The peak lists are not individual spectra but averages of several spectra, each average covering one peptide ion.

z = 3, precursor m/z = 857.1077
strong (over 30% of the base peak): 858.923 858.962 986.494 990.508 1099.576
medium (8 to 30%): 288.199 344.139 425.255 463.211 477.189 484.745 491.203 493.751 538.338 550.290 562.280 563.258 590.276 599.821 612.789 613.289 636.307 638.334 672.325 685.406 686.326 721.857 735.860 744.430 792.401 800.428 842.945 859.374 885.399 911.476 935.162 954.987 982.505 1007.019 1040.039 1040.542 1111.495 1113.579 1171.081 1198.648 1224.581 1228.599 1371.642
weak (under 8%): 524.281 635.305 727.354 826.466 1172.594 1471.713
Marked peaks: 288.199 [y2 +LR]; 425.255 [y3 +H]; 538.338 [y4 +I]; 685.406 [y5 +F]; 800.428 [y6 +D]; 986.494 [y8 +EG]; 493.751 [y8^2]; 1099.576 [y9 +I]; 550.290 [y9^2]; 1198.648 [y10 +V]; 599.821 [y10^2]; 842.945 [y14^2]; 911.476 [y15^2 +H]; 954.987 [y16^2 +S]; 990.508 [y17^2 +A]; 1040.039 [y18^2 +V]; 1113.579 [y19^2 +F]; 1171.081 [y20^2 +D]; 1228.599 [y21^2 +D]; 344.139 [b3 +LDD]; 491.203 [b4 +F]; 590.276 [b5 +V]; 885.399 [b8 +ASH]; 1111.495 [b10 +PE]; 1224.581 [b11 +L]; 612.789 [b11^2]; 1371.642 [b12 +F]; 686.326 [b12^2]; 735.860 [b13^2 +V]; 792.401 [b14^2 +I]; 484.745 [y8-H2O^2]; 463.211 [a4]; 562.280 [a5]; 477.189 [int DDFV]; 613.289 [b11^2 isotope]; 1040.542 [y18^2 isotope]
ID: LDDFVASHPELFVIEGDFIHLR - 99%
Modified residues: none; Calculated monoisotopic mass: 2568.3013 Da; Stretches of unproven order: P9-E10, E15-G16, L21-R22

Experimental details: Sample: Zea mays. The fragments were produced by CID.